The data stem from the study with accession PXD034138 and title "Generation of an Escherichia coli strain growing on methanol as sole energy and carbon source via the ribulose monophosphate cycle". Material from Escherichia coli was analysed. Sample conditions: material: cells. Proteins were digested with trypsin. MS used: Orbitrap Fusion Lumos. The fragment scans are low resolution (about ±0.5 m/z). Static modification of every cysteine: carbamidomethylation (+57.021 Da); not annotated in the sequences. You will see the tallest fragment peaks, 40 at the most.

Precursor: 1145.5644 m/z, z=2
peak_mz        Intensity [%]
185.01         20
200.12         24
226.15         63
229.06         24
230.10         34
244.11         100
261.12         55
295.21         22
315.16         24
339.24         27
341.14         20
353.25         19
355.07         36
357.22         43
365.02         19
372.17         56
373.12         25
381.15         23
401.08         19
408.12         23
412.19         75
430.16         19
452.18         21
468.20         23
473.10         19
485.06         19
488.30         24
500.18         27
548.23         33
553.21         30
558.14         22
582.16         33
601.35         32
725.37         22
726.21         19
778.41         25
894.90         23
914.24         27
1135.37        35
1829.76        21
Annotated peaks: 261.12 y2; 548.23 y5; 1135.37 y10; 315.16 b3; 430.16 b4; 558.14 b5; 914.24 b9; 244.11 y2-NH3; 372.17 y3-H2O; 412.19 b4-H2O; 601.35 a6
Peptide call: DAKDQAGIDKIMIDLDGTENK (prob. 0.90)
Calculated monoisotopic mass: 2289.1158 Da; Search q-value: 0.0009; Precursor neutral mass: 2289.114 Da; Residues whose order the peaks leave open: D1-K3, A6-D9, K10-I11, M12-D16, G17-E19, N20-K21